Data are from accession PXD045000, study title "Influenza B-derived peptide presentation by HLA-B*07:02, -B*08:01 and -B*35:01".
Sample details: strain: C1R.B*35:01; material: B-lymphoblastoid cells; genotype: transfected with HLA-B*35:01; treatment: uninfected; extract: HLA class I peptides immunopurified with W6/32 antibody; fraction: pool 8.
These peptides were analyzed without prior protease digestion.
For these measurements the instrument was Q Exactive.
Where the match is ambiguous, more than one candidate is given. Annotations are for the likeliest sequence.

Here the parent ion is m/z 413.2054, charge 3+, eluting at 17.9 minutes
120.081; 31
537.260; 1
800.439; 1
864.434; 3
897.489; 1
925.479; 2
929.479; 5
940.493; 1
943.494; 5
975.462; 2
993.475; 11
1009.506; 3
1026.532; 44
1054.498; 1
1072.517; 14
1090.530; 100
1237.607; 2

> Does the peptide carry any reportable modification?
Yes. On the peptide: oxidation on M9.

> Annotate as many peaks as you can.
864.43,y6
993.48,y7
1090.53,y8
943.49,b7
800.44,y6-CH4SO
929.48,y7-CH4SO
975.46,y7-H2O
1026.53,y8-CH4SO
1072.52,y8-H2O
537.26,y8-NH3++
1237.61,precursor
120.08,imm. F

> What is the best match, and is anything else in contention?
FPERKEREM(+15.99)
Estimated probability: 0.99

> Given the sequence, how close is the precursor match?
The m/z calculates to 413.2046, so the error is +1.8 ppm.

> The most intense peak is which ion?
It is y8 at m/z 1090.530: the last 8 residues (PERKEREM), charge 1+.